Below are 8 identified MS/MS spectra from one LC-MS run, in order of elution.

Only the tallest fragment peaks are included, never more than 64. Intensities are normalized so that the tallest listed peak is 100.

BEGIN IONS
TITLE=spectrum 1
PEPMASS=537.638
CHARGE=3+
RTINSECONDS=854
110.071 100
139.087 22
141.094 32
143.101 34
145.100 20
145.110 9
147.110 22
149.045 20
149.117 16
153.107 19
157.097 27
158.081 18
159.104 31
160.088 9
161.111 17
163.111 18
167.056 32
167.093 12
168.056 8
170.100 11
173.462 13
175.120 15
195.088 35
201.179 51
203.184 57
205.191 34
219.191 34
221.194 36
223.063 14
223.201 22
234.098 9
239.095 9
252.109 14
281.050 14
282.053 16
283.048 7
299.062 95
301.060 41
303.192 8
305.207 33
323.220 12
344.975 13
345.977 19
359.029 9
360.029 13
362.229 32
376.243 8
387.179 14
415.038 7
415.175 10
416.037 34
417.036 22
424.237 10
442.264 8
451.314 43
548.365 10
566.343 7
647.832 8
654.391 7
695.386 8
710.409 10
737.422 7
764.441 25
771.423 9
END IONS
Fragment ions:
y1 +K[iTRAQ8plex]	451.314
y2 +D	566.343
y4 +PT	764.441
y8++	737.422
b2 +HG	195.088
b3 +G	252.109
b4 +Y	415.175
b5++ +K[iTRAQ8plex]	424.237
b3-H2O	234.098
a2	167.093
H immonium	110.071
Sequence: HGGYK[iTRAQ8plex]PTDK[iTRAQ8plex]
Confidence in the match: 90%
Formula: C58[13C]14H115N19[15N]2O20 | Source protein: Creatine kinase M-type (CKM, Q5XLD3) | Protein positions: 97-105

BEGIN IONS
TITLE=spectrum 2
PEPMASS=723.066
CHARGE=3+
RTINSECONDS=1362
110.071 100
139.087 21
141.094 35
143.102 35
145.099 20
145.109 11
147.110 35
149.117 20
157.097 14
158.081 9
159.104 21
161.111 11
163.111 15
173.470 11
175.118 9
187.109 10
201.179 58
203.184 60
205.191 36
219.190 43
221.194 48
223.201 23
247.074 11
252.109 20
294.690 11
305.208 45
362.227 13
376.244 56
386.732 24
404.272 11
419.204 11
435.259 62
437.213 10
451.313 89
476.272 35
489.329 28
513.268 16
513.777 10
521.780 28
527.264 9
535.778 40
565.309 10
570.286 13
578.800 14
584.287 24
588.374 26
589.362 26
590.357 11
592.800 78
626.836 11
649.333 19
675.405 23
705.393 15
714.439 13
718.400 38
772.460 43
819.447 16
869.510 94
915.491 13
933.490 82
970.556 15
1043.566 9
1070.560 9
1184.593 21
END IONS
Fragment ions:
y1 +K[iTRAQ8plex]	451.313
y2 +H	588.374
y2++	294.690
y3 +S	675.405
y4 +P	772.460
y4++	386.732
y5 +P	869.510
y5++	435.259
b2 +[iTRAQ8plex]-GN	476.272
b3 +I	589.362
b4 +E	718.400
b5 +T	819.447
b6 +N	933.490
b7++ +H	535.778
b8 +N	1184.593
b8++	592.800
b7-NH3++	527.264
b8-NH3++	584.287
internal NH	252.109
internal PPSH	419.204
H immonium	110.071
Sequence: [iTRAQ8plex]-GNIETNHNLPPSHK[iTRAQ8plex] isolated at M+1
Confidence in the match: 99%
Formula: C80[13C]14H152N28[15N]2O28

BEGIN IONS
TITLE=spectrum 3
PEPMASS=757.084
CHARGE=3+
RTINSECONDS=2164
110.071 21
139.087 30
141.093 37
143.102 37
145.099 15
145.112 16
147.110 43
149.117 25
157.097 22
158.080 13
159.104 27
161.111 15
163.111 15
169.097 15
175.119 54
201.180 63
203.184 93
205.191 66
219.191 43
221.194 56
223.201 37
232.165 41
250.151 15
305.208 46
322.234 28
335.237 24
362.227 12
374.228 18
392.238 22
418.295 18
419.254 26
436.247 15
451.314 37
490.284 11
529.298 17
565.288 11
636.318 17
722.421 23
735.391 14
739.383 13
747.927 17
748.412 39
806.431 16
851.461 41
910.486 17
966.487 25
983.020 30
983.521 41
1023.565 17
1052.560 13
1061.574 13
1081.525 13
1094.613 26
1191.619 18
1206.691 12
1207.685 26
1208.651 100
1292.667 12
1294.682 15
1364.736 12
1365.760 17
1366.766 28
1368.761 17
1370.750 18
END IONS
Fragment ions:
y1 +R	175.119
y6	722.421
y7 +E	851.461
y8 +D	966.487
y9 +D	1081.525
b1 +[iTRAQ8plex]-S	392.238
b2 +H	529.298
y10-H2O++	748.412
b12-NH3++	983.020
H immonium	110.071
b12-NH3++ isotope	983.521
Sequence: [iTRAQ8plex]-SHLNK[iTRAQ8plex]DDEGLYTLR
Confidence in the match: 99%
Formula: C85[13C]14H161N27[15N]2O31

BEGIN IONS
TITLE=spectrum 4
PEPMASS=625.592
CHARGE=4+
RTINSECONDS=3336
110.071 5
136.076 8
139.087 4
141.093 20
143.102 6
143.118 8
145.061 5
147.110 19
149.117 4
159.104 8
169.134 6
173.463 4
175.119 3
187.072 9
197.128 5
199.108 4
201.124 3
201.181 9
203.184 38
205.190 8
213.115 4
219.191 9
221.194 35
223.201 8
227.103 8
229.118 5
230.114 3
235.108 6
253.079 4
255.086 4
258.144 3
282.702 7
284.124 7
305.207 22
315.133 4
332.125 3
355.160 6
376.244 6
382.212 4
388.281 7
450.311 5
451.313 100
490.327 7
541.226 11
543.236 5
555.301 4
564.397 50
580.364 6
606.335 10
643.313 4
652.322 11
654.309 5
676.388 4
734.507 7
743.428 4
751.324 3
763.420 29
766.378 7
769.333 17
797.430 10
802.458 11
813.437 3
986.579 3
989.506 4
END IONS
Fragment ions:
y1 +K[iTRAQ8plex]	451.313
y2 +L	564.397
y2++	282.702
y4 +GL	734.507
b2 +SG	145.061
b5 +EGK[iTRAQ8plex]	763.420
b5++	382.212
b7 +PE	989.506
b11++	652.322
b13++ +LD	766.378
b11-H2O++	643.313
internal SGL	258.144
internal PEG	284.124
internal PEGA	355.160
internal GEGK[iTRAQ8plex]	676.388
Sequence: SGEGK[iTRAQ8plex]PEGAGELDFSGLLK[iTRAQ8plex]
Confidence in the match: 90%
Formula: C96[13C]14H179N27[15N]2O36

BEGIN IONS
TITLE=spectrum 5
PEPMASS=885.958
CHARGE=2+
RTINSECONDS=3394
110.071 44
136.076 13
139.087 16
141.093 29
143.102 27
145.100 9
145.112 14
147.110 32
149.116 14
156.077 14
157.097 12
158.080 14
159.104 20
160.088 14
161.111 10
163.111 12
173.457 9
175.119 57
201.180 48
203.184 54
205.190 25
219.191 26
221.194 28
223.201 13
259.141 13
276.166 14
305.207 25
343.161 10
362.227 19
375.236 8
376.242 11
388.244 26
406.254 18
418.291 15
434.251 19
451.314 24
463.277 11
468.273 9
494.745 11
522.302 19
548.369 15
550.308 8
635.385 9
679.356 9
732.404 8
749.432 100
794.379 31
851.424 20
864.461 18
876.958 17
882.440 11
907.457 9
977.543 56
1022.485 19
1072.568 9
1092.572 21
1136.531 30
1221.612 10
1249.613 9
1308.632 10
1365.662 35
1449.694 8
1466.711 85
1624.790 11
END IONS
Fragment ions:
y1 +R	175.119
y2 +T	276.166
y3 +V	375.236
y4 +F	522.302
y5 +I	635.385
y6 +N	749.432
y7 +D	864.461
y8 +L	977.543
y9 +D	1092.572
y10 +E	1221.612
y11 +S	1308.632
y12 +G	1365.662
b1 +[iTRAQ8plex]-T	406.254
b2 +G	463.277
b3 +S	550.308
b4 +E	679.356
b5 +D	794.379
b6 +L	907.457
b7 +D	1022.485
b8 +N	1136.531
b9 +I	1249.613
y2-NH3	259.141
y6-NH3	732.404
precursor-H2O++	876.958
internal LDN	343.161
Sequence: [iTRAQ8plex]-TGSEDLDNIFVTR
Confidence in the match: 99%
Formula: C69[13C]7H123N20[15N]O27

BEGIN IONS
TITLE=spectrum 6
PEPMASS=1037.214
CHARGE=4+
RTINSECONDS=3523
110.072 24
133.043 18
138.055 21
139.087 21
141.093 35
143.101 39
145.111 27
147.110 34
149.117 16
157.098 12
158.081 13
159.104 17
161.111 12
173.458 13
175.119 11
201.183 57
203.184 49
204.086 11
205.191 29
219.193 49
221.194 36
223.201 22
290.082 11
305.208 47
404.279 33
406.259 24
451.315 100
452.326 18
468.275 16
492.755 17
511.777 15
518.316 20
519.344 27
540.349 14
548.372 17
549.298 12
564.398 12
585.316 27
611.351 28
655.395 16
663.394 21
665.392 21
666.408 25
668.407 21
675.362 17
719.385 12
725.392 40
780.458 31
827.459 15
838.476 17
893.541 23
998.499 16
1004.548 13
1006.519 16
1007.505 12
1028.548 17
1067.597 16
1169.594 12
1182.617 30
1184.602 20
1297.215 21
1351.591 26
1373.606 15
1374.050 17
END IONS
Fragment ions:
y1 +K[iTRAQ8plex]	451.315
y2 +C[Carbamidomethyl]	611.351
y3 +N	725.392
y4 +L	838.476
y5 +C[Carbamidomethyl]	998.499
b1 +[iTRAQ8plex]-T	406.259
b2 +I	519.344
b3 +F	666.408
b5 +GG	780.458
b6 +I	893.541
b8 +C[Carbamidomethyl]E	1182.617
H immonium	110.072
C(cam) immonium	133.043
Sequence: [iTRAQ8plex]-TIFGGIC[Carbamidomethyl]EPC[Carbamidomethyl]QC[Carbamidomethyl]FGHAESC[Carbamidomethyl]DDITGEC[Carbamidomethyl]LNC[Carbamidomethyl]K[iTRAQ8plex] isolated at M+2
Confidence in the match: 85%
Formula: C157[13C]14H267N47[15N]2O58S6

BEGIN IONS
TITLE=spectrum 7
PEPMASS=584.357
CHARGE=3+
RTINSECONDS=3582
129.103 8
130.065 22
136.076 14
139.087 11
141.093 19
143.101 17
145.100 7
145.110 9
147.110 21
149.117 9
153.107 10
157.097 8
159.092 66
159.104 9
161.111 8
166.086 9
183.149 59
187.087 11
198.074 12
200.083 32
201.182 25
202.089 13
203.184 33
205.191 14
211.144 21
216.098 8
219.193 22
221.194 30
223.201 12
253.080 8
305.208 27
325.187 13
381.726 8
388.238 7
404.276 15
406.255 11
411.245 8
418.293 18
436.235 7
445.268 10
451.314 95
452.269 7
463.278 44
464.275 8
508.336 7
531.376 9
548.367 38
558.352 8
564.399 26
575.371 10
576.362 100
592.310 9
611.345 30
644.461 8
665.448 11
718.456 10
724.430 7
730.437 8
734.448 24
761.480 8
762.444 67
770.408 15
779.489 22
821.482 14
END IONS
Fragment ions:
y1 +K[iTRAQ8plex]	451.314
y2 +L	564.399
y3 +T	665.448
y4 +N	779.489
b1 +[iTRAQ8plex]-T	406.255
b2 +G	463.278
b3 +L	576.362
b4 +W	762.444
y4-H2O	761.480
b2-H2O	445.268
b3-H2O	558.352
a3	548.367
a4	734.448
internal PI-CO	183.149
internal PI	211.144
internal NT	216.098
internal PIN	325.187
W immonium	159.092
Sequence: [iTRAQ8plex]-TGLWPINTLK[iTRAQ8plex]
Confidence in the match: 99%
Formula: C68[13C]14H135N19[15N]2O20

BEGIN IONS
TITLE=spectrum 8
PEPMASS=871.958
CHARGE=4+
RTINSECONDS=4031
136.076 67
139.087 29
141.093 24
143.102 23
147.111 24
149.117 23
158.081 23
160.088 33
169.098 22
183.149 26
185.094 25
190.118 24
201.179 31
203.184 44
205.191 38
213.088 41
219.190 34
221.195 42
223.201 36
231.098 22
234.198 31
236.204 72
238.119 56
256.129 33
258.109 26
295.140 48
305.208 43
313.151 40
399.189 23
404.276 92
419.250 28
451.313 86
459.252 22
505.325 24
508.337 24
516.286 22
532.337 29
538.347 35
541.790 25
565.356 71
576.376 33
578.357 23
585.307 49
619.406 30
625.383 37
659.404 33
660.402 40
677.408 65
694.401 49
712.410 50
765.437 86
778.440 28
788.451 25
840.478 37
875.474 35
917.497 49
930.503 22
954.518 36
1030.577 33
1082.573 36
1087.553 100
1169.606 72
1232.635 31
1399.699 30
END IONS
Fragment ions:
y1 +K[iTRAQ8plex]	451.313
y2 +S	538.347
y3 +S	625.383
y4 +S	712.410
y5 +Y	875.474
y7 +PD	1087.553
y10 +PSQ	1399.699
b1 +[iTRAQ8plex]-V	404.276
b2 +T	505.325
b4 +AT	677.408
b5 +Y	840.478
b6 +N	954.518
b7 +Q	1082.573
b8 +S	1169.606
y4-H2O	694.401
b4-H2O	659.404
internal SPA-H2O	238.119
internal SPA	256.129
internal QSP-H2O	295.140
internal QSP	313.151
Y immonium	136.076
b4-H2O isotope	660.402
Sequence: [iTRAQ8plex]-VTATYNQSPASFLSSILPSQPDYSSSK[iTRAQ8plex] isolated at M+1
Confidence in the match: 99%
Formula: C141[13C]14H243N37[15N]2O51

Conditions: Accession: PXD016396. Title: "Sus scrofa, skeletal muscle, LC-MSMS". Organism of origin: Sus scrofa domesticus. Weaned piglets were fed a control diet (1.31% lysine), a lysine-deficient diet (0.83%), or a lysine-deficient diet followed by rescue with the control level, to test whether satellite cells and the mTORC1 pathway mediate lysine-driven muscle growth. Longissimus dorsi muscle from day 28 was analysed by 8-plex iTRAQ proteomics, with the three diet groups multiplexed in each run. Recorded for this sample: run type: fraction series; strain: Duroc x Landrace x Large White crossbred; material: longissimus dorsi skeletal muscle; multiplexed diets: control (1.31% lysine), lysine deficiency (0.83% lysine), lysine rescue, pooled reference; fraction: 12. Peptides were produced with trypsin as the protease. Recorded with HCD fragmentation (instrument: Orbitrap Fusion).